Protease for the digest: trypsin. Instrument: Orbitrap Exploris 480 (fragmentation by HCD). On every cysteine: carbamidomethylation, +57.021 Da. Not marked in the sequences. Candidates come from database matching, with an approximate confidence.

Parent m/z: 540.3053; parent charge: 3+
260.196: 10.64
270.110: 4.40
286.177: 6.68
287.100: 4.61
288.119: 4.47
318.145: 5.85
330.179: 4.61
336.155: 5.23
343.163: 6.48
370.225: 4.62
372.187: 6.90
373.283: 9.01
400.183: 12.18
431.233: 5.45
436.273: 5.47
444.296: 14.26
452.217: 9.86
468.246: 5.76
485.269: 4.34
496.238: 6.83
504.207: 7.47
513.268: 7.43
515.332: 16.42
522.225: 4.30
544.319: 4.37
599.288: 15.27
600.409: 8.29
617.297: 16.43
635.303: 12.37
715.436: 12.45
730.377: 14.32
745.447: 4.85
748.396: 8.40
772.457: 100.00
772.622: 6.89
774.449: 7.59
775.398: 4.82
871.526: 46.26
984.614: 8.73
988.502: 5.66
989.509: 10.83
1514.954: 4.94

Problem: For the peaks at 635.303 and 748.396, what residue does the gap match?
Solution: Delta = 113.093; match: leucine or isoleucine (L/I) (residue mass 113.084).

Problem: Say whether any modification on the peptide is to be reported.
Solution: None.

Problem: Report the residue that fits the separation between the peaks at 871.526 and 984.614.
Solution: The observed gap, 113.088, agrees with the residue mass of leucine or isoleucine (L/I), 113.084.

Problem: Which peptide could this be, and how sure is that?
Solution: ADTFSLLVGDNLILK - confident, 99%

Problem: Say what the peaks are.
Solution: {"260.196": "y2", "373.283": "y3", "600.409": "y5", "715.436": "y6", "772.457": "y7", "871.526": "y8", "436.273": "y8^2", "984.614": "y9", "774.449": "y14^2", "288.119": "b3", "522.225": "b5", "635.303": "b6", "748.396": "b7", "270.110": "b3-H2O", "504.207": "b5-H2O", "617.297": "b6-H2O", "730.377": "b7-H2O", "287.100": "GDN internal", "318.145": "TFS-H2O internal", "336.155": "TFS internal", "343.163": "DNL internal", "400.183": "GDNL internal"}

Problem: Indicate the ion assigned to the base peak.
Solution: Ion: y7. m/z: 772.457. Corresponds to the last 7 residues (GDNLILK), charge 1+.

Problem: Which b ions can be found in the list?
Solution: b3, b5, b6 and b7.